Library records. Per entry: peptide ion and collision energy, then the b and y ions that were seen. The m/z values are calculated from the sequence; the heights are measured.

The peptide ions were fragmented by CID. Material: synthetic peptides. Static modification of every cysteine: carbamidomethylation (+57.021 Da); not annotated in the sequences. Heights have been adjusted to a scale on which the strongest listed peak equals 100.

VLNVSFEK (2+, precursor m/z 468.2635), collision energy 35
213.160(21) <b2>|327.203(7) <b3>|362.187(1) <y6²⁺>|
418.729(2) <y7²⁺>|423.224(3) <y3>|426.271(6) <b4>|
510.256(17) <y4>|513.303(1) <b5>|609.324(12) <y5>|
723.367(100) <y6>|789.414(2) <b7>|836.451(7) <y7>

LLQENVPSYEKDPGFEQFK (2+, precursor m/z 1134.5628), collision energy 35
355.234(2) <b3>|551.282(2) <y4>|598.320(2) <b5>|
697.388(8) <b6>|698.351(4) <y5>|755.372(1) <y6>|
786.372(3) <y13²⁺>|835.907(4) <y14²⁺>|852.425(100) <y7>|
892.928(4) <y15²⁺>|957.449(4) <y16²⁺>|967.452(7) <y8>|
1021.479(6) <y17²⁺>|1044.536(3) <b9>|1061.510(3) <b18²⁺>|
1095.547(6) <y9>|1173.579(3) <b10>|1224.589(4) <y10>|
1301.674(1) <b11>|1387.653(2) <y11>|1416.701(71) <b12>|
1474.685(2) <y12>|1571.738(52) <y13>|1670.806(3) <y14>|
1717.843(1) <b15>|1784.849(2) <y15>|1846.886(2) <b16>

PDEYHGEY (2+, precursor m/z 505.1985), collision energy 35
182.081(14) <y1>|213.087(12) <b2>|321.630(6) <b5²⁺>|
342.130(8) <b3>|350.140(12) <b6²⁺>|368.145(5) <y3>|
414.662(100) <b7²⁺>|642.252(26) <b5>|668.267(7) <y5>|
699.273(8) <b6>|797.310(17) <y6>|828.316(20) <b7>|
912.337(18) <y7>

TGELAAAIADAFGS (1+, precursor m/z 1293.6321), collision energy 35
543.277(3) <b6>|614.314(8) <b7>|680.325(4) <y7>|
727.398(21) <b8>|751.362(3) <y8>|798.436(14) <b9>|
822.399(4) <y9>|893.436(1) <y10>|913.463(24) <b10>|
984.500(58) <b11>|1006.520(1) <y11>|1131.568(100) <b12>|
1188.589(49) <b13>

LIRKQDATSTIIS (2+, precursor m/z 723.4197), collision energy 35
227.175(2) <b2>|383.277(9) <b3>|413.251(2) <b7²⁺>|
463.775(6) <b8²⁺>|507.291(5) <b9²⁺>|511.371(7) <b4>|
520.298(10) <y5>|532.285(1) <y10²⁺>|557.814(19) <b10²⁺>|
610.336(3) <y11²⁺>|614.356(100) <b11²⁺>|621.345(3) <y6>|
639.430(12) <b5>|666.878(2) <y12²⁺>|670.898(66) <b12²⁺>|
692.383(6) <y7>|754.457(19) <b6>|825.494(10) <b7>|
926.542(11) <b8>|1013.574(5) <b9>|1063.563(3) <y10>|
1114.621(10) <b10>|1227.706(5) <b11>

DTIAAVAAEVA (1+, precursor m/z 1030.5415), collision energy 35
571.309(3) <b6>|642.346(4) <b7>|713.383(5) <b8>|
814.467(1) <y9>|842.425(41) <b9>|941.494(100) <b10>

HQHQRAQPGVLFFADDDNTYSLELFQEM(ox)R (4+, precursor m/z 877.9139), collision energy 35
322.154(4) <y2>|420.208(2) <y6²⁺>|443.723(4) <b7²⁺>|
451.197(10) <y3>|484.729(2) <y7²⁺>|516.272(2) <b13³⁺>|
531.242(1) <b4>|541.271(1) <y8²⁺>|570.294(6) <b10²⁺>|
579.255(26) <y4>|584.787(1) <y9²⁺>|616.636(1) <b16³⁺>|
626.837(5) <b11²⁺>|654.978(2) <b17³⁺>|666.319(3) <y10²⁺>|
687.343(2) <b5>|692.993(3) <b18³⁺>|700.371(9) <b12²⁺>|
726.324(49) <y5>|758.380(1) <b6>|773.905(11) <b13²⁺>|
781.030(11) <b20³⁺>|809.423(17) <b14²⁺>|810.040(14) <b21³⁺>|
831.377(1) <y13²⁺>|839.408(26) <y6>|847.735(11) <b22³⁺>|
866.937(8) <b15²⁺>|886.439(3) <b7>|890.749(38) <b23³⁺>|
924.450(5) <b16²⁺>|928.444(100) <b24³⁺>|946.404(2) <y15²⁺>|
968.451(25) <y7>|977.467(61) <b25³⁺>|981.964(6) <b17²⁺>|
983.492(9) <b8>|993.471(1) <y25³⁺>|1020.153(59) <b26³⁺>|
1038.985(7) <b18²⁺>|1040.513(6) <b9>|1055.457(3) <y17²⁺>|
1063.167(25) <b27³⁺>|1081.535(12) <y8>|1089.509(9) <b19²⁺>|
1112.179(23) <b28³⁺>|1124.530(4) <y28³⁺>|1128.991(3) <y18²⁺>|
1139.582(2) <b10>|1168.567(16) <y9>|1171.041(10) <b20²⁺>|
1214.557(7) <b21²⁺>|1235.068(1) <y20²⁺>|1252.666(2) <b11>|
1263.578(2) <y21²⁺>|1271.099(8) <b22²⁺>|1312.105(1) <y22²⁺>|
1331.630(4) <y10>|1335.620(15) <b23²⁺>|1392.162(9) <b24²⁺>|
1411.653(1) <y24²⁺>|1465.696(1) <b25²⁺>

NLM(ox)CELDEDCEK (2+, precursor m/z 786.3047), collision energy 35
228.134(2) <b2>|276.155(2) <y2>|375.170(11) <b3>|
398.145(1) <y6²⁺>|436.186(18) <y3>|535.200(4) <b4>|
551.213(42) <y4>|599.224(2) <y9²⁺>|664.243(20) <b5>|
672.741(100) <y10²⁺>|680.256(29) <y5>|729.283(25) <y11²⁺>|
777.327(69) <b6>|795.283(58) <y6>|892.354(19) <b7>|
908.367(42) <y7>|1021.396(12) <b8>|1037.409(22) <y8>|
1136.423(10) <b9>|1197.440(64) <y9>|1296.454(4) <b10>|
1344.475(32) <y10>|1425.497(8) <b11>

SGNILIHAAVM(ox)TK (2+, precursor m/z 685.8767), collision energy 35
248.160(4) <y2>|259.104(15) <b3>|318.673(1) <y6²⁺>|
368.211(1) <b7²⁺>|372.188(18) <b4>|387.202(8) <y7²⁺>|
395.196(18) <y3>|403.730(1) <b8²⁺>|439.248(4) <b9²⁺>|
443.744(2) <y8²⁺>|485.272(27) <b5>|488.782(2) <b10²⁺>|
494.264(48) <y4>|500.286(88) <y9²⁺>|556.828(14) <y10²⁺>|
562.300(2) <b11²⁺>|565.301(29) <y5>|598.356(20) <b6>|
612.824(4) <b12²⁺>|613.850(12) <y11²⁺>|636.339(45) <y6>|
642.361(18) <y12²⁺>|735.415(26) <b7>|773.397(100) <y7>|
806.452(22) <b8>|877.489(36) <b9>|886.482(73) <y8>|
976.557(26) <b10>|999.566(59) <y9>|1112.650(2) <y10>|
1123.593(14) <b11>|1224.641(10) <b12>

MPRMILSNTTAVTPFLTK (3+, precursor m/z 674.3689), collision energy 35
248.160(2) <y2>|385.202(4) <b3>|438.763(2) <y8²⁺>|
472.246(5) <b8²⁺>|489.287(11) <y9²⁺>|508.313(5) <y4>|
516.242(4) <b4>|522.770(23) <b9²⁺>|539.811(4) <y10²⁺>|
573.294(44) <b10²⁺>|605.366(40) <y5>|608.812(74) <b11²⁺>|
629.326(16) <b5>|640.348(11) <y12²⁺>|658.347(53) <b12²⁺>|
696.890(2) <y13²⁺>|706.413(74) <y6>|708.871(32) <b13²⁺>|
742.410(11) <b6>|805.482(100) <y7>|829.442(11) <b7>|
830.931(5) <b15²⁺>|876.519(77) <y8>|887.473(14) <b16²⁺>|
897.003(7) <y16²⁺>|937.997(12) <b17²⁺>|943.485(12) <b8>|
945.529(5) <y17²⁺>|977.567(33) <y9>|1044.533(9) <b9>|
1078.614(4) <y10>|1145.581(2) <b10>

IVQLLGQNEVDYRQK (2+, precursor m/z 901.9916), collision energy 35
275.171(2) <y2>|341.218(18) <b3>|431.272(12) <y3>|
454.302(15) <b4>|469.241(2) <y7²⁺>|526.262(2) <y8²⁺>|
567.386(13) <b5>|594.336(78) <y4>|618.802(3) <y10²⁺>|
624.408(13) <b6>|675.344(9) <y11²⁺>|709.363(31) <y5>|
731.886(21) <y12²⁺>|752.466(11) <b7>|764.910(2) <b13²⁺>|
795.915(26) <y13²⁺>|808.431(17) <y6>|828.939(5) <b14²⁺>|
845.450(13) <y14²⁺>|866.509(18) <b8>|937.474(14) <y7>|
995.552(14) <b9>|1051.517(27) <y8>|1094.620(12) <b10>|
1179.575(11) <y9>|1209.647(21) <b11>|1236.597(100) <y10>|
1349.681(29) <y11>|1372.711(4) <b12>|1462.765(12) <y12>|
1528.812(11) <b13>|1590.823(3) <y13>|1656.870(3) <b14>

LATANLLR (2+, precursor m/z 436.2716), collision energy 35
175.119(8) <y1>|185.128(28) <b2>|286.176(8) <b3>|
288.203(12) <y2>|344.211(28) <y6²⁺>|401.287(4) <y3>|
515.330(24) <y4>|586.367(16) <y5>|687.415(100) <y6>|
758.452(8) <y7>

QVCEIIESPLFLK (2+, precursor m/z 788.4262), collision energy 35
260.197(5) <y2>|388.165(3) <b3>|407.265(9) <y3>|
517.208(7) <b4>|520.349(1) <y4>|594.847(2) <y10²⁺>|
617.402(33) <y5>|630.292(18) <b5>|674.863(12) <y11²⁺>|
704.434(71) <y6>|743.376(16) <b6>|833.477(82) <y7>|
872.418(19) <b7>|946.561(100) <y8>|959.450(10) <b8>|
1059.645(28) <y9>|1169.587(4) <b10>|1188.688(12) <y10>|
1316.656(5) <b11>|1348.718(27) <y11>|1429.740(4) <b12>